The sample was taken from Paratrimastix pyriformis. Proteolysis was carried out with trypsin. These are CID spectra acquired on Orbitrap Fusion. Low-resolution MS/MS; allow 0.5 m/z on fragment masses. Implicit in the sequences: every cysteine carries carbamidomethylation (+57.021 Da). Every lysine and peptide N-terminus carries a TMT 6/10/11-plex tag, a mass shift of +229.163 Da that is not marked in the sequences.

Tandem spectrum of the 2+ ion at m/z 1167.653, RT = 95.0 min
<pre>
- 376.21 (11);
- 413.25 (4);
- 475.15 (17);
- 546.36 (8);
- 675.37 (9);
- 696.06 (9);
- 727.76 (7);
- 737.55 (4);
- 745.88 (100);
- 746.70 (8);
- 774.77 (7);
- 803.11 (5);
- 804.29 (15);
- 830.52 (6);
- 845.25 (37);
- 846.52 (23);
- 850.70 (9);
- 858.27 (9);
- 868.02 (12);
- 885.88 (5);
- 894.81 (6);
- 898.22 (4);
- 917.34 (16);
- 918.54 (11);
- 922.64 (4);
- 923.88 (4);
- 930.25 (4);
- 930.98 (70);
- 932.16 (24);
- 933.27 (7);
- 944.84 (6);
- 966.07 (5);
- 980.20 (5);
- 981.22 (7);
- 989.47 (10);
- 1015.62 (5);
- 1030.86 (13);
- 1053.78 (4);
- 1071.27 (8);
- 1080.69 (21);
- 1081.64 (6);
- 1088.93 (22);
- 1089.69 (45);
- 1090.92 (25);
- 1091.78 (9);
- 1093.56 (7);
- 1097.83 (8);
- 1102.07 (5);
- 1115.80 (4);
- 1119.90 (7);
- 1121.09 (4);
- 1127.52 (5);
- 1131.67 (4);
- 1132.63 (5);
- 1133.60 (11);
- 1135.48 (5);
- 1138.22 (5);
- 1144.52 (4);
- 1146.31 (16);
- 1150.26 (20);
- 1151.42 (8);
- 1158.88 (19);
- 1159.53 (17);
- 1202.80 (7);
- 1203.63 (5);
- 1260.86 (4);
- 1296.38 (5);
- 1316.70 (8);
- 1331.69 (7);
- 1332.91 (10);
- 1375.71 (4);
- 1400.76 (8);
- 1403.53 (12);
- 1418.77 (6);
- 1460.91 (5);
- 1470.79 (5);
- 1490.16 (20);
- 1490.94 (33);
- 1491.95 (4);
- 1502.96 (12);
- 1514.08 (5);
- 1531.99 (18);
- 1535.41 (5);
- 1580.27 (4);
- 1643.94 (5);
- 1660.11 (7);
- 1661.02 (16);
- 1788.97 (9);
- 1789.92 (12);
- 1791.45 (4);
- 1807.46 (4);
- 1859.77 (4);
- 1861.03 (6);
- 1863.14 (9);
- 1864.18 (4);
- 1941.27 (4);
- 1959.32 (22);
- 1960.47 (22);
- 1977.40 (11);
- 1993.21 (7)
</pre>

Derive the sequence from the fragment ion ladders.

Charge 2+ and m/z 1167.653 put the neutral mass of the precursor at 2333.291 Da.

For the y series, read from the C-terminus and start from water plus a proton (19.018):
y1 376.21: +357.19 = K(+229.16)
y2 475.15: +98.94 = V
y3 546.36: +71.21 = A
y4 675.37: +129.01 = E
y5 804.29: +128.92 = E
y6 917.34: +113.05 = L/I
y8 1132.63: +215.29 = a gap, perhaps N + T, or Q + S
Beyond the last y ion, up to the whole peptide (MH+): 1201.67 = an unassigned stretch

We read the b series from the N-terminus, starting from a proton (1.007):
b? 845.25: +844.24 = an unassigned stretch
b? 1316.70: +471.45 = a gap, perhaps K(+229.16) + N
b? 1788.97: +472.27 = a gap, perhaps D + K(+229.16)
b? 1859.77: +70.80 = A
Gap between the last b ion and the whole peptide (MH+, less water): 456.52 = a gap, perhaps K(+229.16) + V

The complement of y 1132.63 lies 357.43 from b 845.25: K(+229.16)
The complement of y 1132.63 lies 114.02 from b 1316.70: N
The complement of y 917.34 lies 101.27 from b 1316.70: T

Together the steps give [844.24]KNTLEEAVK, with each open stretch written as its mass. L = Leu or Ile.

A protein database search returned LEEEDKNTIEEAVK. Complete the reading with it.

844.24 = (tmt)-LEEED (calculated 844.402)
Total: 2333.293 Da calculated, 2333.291 Da from the precursor.

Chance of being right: 0.99
What each peak is: 376.21 = y1, 475.15 = y2, 546.36 = y3, 675.37 = y4, 804.29 = y5, 917.34 = y6, 1132.63 = y8, 745.88 = y9++, 845.25 = b5, 1316.70 = b7, 1788.97 = b11, 1859.77 = b12, 930.98 = b12++